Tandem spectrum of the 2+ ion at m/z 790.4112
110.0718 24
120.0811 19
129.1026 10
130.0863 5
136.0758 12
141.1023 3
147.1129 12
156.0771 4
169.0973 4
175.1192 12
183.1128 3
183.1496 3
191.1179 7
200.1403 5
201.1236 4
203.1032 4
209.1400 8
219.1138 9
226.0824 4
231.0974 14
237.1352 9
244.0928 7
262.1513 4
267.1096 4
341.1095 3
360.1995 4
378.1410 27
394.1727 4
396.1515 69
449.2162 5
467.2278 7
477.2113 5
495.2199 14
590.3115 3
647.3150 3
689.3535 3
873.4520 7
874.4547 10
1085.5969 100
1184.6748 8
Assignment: EEHVPLSVLANESR
ID confidence: 90%
Modifications: none; Elemental formula: C67H110N20O24; Theoretical neutral mass: 1578.8002 Da; Error: +4.8 ppm; Explained intensity: 72%; Backbone bonds with an ion: 5 of 13; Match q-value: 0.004; Measured neutral mass: 1578.808 Da
Annotated peaks:
110.0718 24 H immonium
120.0811 19 n/a
129.1026 10 n/a
130.0863 5 n/a
136.0758 12 n/a
141.1023 3 n/a
147.1129 12 n/a
156.0771 4 n/a
169.0973 4 n/a
175.1192 12 y1
183.1128 3 int(LS-H2O)
183.1496 3 n/a
191.1179 7 n/a
200.1403 5 n/a
201.1236 4 int(LS)
203.1032 4 n/a
209.1400 8 int(HV-CO)
219.1138 9 n/a
226.0824 4 int(NE-H2O)
231.0974 14 a2
237.1352 9 int(HV)
244.0928 7 int(NE)
262.1513 4 y2
267.1096 4 int(EH)
341.1095 3 n/a
360.1995 4 n/a
378.1410 27 b3-H2O
394.1727 4 n/a
396.1515 69 b3
449.2162 5 n/a
467.2278 7 a4
477.2113 5 b4-H2O
495.2199 14 b4
590.3115 3 n/a
647.3150 3 n/a
689.3535 3 y6
873.4520 7 b8-H2O
874.4547 10 n/a
1085.5969 100 y10
1184.6748 8 y11

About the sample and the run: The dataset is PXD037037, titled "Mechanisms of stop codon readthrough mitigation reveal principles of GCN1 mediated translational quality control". Species in the dataset: Caenorhabditis elegans and Homo sapiens. Proteolysis: trypsin. Acquisition: HCD on Q Exactive HF.